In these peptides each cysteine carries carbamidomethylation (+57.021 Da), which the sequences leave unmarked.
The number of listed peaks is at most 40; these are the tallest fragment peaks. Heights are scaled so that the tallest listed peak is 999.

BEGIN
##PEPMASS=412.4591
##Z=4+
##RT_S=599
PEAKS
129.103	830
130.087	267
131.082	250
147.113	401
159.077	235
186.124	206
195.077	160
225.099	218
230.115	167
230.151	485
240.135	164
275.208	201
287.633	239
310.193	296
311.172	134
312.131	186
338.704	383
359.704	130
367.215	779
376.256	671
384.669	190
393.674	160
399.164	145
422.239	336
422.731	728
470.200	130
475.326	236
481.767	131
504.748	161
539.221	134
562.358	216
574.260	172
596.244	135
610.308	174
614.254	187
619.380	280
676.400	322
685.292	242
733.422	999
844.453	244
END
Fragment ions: {"y1 +K": 147.11, "y2 +K": 275.21, "y3 +T": 376.26, "y4 +V": 475.33, "y5 +S": 562.36, "y6 +G": 619.38, "y6^2": 310.19, "y7 +G": 676.40, "y7^2": 338.70, "y8 +G": 733.42, "y8^2": 367.22, "y10^2 +TQ": 481.77, "b2 +AS": 159.08, "b5 +SHS": 470.20, "b7 +SQ": 685.29, "b8^2 +T": 393.67, "y1-H2O": 129.10, "y1-NH3": 130.09, "y9-NH3": 844.45, "y9-H2O^2": 422.24, "y9-NH3^2": 422.73, "b6-H2O": 539.22, "b8-H2O^2": 384.67, "a2": 131.08, "internal SH": 225.10, "internal QT": 230.12, "internal TK": 230.15, "internal SSH": 312.13, "internal SSHS": 399.16}
Peptide matches: {"ASSHSSQTQGGGSVTKK": 0.99}
Modifications: none
Precursor error: +3.2 ppm
Bond coverage: 12 of 16
Species: Homo sapiens
Observed mass: 1645.807 Da

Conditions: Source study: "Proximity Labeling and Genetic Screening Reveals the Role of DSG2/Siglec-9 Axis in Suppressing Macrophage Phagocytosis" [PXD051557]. Organism of origin: Homo sapiens. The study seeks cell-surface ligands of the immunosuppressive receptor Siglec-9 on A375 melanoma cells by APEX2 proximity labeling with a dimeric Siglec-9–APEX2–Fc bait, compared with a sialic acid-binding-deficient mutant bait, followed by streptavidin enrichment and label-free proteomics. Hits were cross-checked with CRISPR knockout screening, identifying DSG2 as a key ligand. The sample: strain: A375 melanoma cell line; material: cells; extract: streptavidin enrichment of biotinylated proteins. Enzymatic digestion was performed using trypsin. Precursors were fragmented using HCD; instrument: Q Exactive.